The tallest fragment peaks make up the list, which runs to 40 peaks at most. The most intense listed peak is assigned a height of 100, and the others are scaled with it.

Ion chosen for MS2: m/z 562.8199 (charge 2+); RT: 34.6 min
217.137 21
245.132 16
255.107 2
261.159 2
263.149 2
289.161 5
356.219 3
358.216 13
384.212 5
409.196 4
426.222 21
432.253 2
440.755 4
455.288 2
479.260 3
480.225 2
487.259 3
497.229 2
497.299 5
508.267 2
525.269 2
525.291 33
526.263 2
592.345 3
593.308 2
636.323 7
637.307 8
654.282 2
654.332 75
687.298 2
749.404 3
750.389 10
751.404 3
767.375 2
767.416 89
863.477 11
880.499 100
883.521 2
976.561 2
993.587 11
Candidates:
  MILLEVHNR: about even
  MIILEVHNR: about even
The sequence fits with Ile and with Leu.
Identified fragments, assuming the first: y(2) +NR at 289.161 | y(3) +H at 426.222 | y(4) +V at 525.291 | y(4)^2 at 263.149 | y(5) +E at 654.332 | y(6) +L at 767.416 | y(6)^2 at 384.212 | y(7) +L at 880.499 | y(7)^2 at 440.755 | y(8) +I at 993.587 | y(8)^2 at 497.299 | b(2) +MI at 245.132 | b(3) +L at 358.216 | y(3)-NH3 at 409.196 | y(4)-NH3 at 508.267 | y(5)-H2O at 636.323 | y(5)-NH3 at 637.307 | y(6)-H2O at 749.404 | y(6)-NH3 at 750.389 | y(7)-NH3 at 863.477 | y(8)-NH3 at 976.561 | a(2) at 217.137 | int(LLE) at 356.219 | int(LLEV) at 455.288 | int(LEVH) at 479.260

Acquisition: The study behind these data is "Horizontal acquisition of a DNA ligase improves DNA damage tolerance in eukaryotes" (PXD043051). The specimen is from Adineta vaga. Experimental condition: material: whole animal soluble protein extract. The protease used was trypsin. The instrument in this experiment was timsTOF Pro.